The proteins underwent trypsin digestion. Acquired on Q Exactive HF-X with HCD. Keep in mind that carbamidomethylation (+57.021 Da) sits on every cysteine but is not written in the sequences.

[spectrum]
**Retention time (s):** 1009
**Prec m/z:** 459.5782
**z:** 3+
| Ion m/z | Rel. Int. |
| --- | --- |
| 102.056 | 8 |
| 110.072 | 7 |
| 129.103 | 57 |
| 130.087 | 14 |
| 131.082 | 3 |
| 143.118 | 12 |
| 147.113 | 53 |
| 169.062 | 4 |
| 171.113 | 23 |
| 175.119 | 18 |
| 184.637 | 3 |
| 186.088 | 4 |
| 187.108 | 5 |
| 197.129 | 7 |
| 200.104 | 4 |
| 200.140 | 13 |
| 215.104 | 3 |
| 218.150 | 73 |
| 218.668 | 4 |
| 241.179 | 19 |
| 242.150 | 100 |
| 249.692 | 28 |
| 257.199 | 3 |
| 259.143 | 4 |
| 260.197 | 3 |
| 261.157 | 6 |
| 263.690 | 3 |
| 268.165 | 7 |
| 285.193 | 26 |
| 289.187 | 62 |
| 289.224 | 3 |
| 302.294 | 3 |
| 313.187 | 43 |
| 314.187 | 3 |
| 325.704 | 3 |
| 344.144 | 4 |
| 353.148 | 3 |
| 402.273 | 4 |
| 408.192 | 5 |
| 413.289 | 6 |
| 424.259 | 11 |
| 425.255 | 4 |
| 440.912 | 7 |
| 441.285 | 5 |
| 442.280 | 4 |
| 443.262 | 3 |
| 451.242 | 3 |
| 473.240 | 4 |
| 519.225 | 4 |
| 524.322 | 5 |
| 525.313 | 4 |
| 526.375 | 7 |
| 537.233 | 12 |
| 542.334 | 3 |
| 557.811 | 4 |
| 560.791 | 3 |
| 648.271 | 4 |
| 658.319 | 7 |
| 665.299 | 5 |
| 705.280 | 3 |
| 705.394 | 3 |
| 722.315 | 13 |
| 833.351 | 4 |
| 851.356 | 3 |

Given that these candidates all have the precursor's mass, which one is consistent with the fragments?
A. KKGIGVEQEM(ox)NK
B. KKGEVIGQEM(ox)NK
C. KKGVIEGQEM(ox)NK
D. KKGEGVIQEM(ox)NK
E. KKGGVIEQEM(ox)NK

C, that is, KKGVIEGQEM(ox)NK. The matched b and y ions number 8 for A, 11 for B, 13 for C, 9 for D and 8 for E.

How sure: secure, 99%
Interpreted peaks: y1 (147.113), y2 (261.157), y2++ (131.082), y3 (408.192), y4 (537.233), y5 (665.299), y6 (722.315), y7 (851.356), b2 (257.199), b2++ (129.103), b4 (413.289), b5 (526.375), b5++ (263.690), y1-NH3 (130.087), y4-CH4SO (473.240), y4-H2O (519.225), y5-NH3 (648.271), y6-CH4SO (658.319), y6-NH3 (705.280), y6-NH3++ (353.148), y7-H2O (833.351), internal KGV (285.193), E immonium (102.056)